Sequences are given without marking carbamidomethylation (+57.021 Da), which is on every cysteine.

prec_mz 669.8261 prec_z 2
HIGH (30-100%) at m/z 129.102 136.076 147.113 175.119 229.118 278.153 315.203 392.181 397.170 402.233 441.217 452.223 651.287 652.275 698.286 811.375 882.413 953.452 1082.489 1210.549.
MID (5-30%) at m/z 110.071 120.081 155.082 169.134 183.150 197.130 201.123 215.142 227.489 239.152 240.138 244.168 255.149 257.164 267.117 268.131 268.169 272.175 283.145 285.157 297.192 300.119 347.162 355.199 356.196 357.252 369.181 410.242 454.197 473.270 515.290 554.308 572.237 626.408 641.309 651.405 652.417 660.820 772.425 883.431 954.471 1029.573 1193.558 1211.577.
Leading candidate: KQEAAIMDYNR, very strong
PTMs: none; Error: -1.6 ppm; Backbone bonds with an ion: 8 of 10; From protein: Laminin subunit gamma-1 (LAMC1, F1MD77); Taxon: Bos taurus; Precursor neutral mass: 1337.638 Da; Stretches of unproven order: M7-D8, Y9-N10
Peak labels: 136.08: imm(Y), 175.12: y1, 239.15: b2-18, 240.14: b2-17, 257.16: b2, 369.18: b3-17, 452.22: y3, 660.82: p-18^2+, 698.29: y5, 811.38: y6, 882.41: y7, 953.45: y8, 1082.49: y9, 1210.55: y10

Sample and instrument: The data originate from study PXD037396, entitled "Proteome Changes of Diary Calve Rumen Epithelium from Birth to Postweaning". Sampled organism(s): Bos taurus. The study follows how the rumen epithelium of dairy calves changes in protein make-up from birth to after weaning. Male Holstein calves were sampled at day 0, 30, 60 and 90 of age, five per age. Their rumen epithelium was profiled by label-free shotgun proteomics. Experimental condition: strain: Holstein; material: rumen epithelium. Digest: trypsin. Instrument: Q Exactive HF (fragmentation by HCD).